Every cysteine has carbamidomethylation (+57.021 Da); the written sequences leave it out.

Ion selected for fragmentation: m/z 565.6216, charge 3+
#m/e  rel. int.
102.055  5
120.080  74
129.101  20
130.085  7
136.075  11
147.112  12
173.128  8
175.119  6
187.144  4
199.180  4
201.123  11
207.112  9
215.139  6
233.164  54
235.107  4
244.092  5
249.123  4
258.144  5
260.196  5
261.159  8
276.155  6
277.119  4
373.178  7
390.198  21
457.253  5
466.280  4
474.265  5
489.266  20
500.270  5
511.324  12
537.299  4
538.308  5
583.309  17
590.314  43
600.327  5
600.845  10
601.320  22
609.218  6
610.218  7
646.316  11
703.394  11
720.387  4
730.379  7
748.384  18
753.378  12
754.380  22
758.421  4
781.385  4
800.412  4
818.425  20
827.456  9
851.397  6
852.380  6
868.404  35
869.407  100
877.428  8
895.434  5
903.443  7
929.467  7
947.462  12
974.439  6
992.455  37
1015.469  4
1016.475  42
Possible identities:
1. KLEETFEDLTVNEK [high]
Formula: C74H119N17O28; Monoisotopic mass: 1693.8410 Da; Precursor mass error: +1.1 ppm; Bond coverage: 10 of 13; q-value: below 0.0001; Observed mass: 1693.843 Da
Labelled peaks: 102.055 [immonium E] | 120.080 [immonium F] | 129.101 [y(1)-H2O] | 130.085 [y(1)-NH3] | 147.112 [y(1)] | 173.128 [TV-CO internal] | 187.144 [LT-CO internal] | 201.123 [TV internal] | 215.139 [LT internal] | 244.092 [NE internal] | 249.123 [TF internal] | 258.144 [y(2)-H2O] | 276.155 [y(2)] | 277.119 [FE internal] | 390.198 [y(3)] | 489.266 [y(4)] | 500.270 [b(4)] | 583.309 [b(5)-H2O] | 590.314 [y(5)] | 601.320 [b(5)] | 703.394 [y(6)] | 720.387 [a(6)] | 730.379 [b(6)-H2O] | 748.384 [b(6)] | 800.412 [y(7)-H2O] | 818.425 [y(7)] | 877.428 [b(7)] | 929.467 [y(8)-H2O] | 947.462 [y(8)] | 974.439 [b(8)-H2O] | 992.455 [b(8)]
Probably co-isolated: LFDSENYLK/2 at m/z 564.78, with 260.196 [y(2)] | 261.159 [b(2)] | 537.299 [y(4)] | 753.378 [y(6)] | 868.404 [y(7)] | 1015.469 [y(8)]

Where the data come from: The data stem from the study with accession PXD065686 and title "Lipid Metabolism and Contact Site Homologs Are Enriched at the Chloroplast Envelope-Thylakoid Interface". The sample was obtained from Lathyrus oleraceus. Enzyme: trypsin. The data come from Orbitrap Eclipse.